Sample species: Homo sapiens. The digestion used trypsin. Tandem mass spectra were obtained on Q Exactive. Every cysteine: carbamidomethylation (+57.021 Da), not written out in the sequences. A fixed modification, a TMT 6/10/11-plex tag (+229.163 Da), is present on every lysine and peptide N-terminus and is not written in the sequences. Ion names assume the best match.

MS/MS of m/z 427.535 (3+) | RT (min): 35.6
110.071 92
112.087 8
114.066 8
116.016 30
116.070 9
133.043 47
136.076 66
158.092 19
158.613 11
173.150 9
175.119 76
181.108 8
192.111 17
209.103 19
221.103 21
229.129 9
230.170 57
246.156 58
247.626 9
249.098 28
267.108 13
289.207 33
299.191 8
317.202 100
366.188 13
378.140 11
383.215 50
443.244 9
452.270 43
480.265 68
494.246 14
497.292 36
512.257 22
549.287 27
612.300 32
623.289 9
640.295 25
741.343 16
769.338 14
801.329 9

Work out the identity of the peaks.
175.119 -> y1 +R, 246.156 -> y2 +A, 383.215 -> y3 +H, 192.111 -> y3^2, 512.257 -> y4 +E, 801.329 -> y6 +CE, 317.202 -> b1 +S, 480.265 -> b2 +Y, 640.295 -> b3 +C, 769.338 -> b4 +E, 158.092 -> y1-17, 229.129 -> y2-17, 366.188 -> y3-17, 494.246 -> y4-18, 247.626 -> y4-18^2, 623.289 -> y5-18, 289.207 -> a1, 452.270 -> a2, 612.300 -> a3, 741.343 -> a4, 181.108 -> int HA-28, 209.103 -> int HA, 249.098 -> int EH-18, 267.108 -> int EH, 110.071 -> Imm-H, 112.087 -> Imm-R-17, 133.043 -> Imm-C(cam), 136.076 -> Imm-Y, 230.170 -> tag ion

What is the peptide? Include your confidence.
{"SYCEEHAR": "almost certain, 99%"}

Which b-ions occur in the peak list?
b1, b2, b3 and b4.

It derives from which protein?
Guanine nucleotide-binding protein G(I)/G(S)/G(O) subunit gamma-12 (GNG12, Q9UBI6), residues 41 to 48.

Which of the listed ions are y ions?
y1, y2, y3, y4 and y6.

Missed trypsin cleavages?
There are none.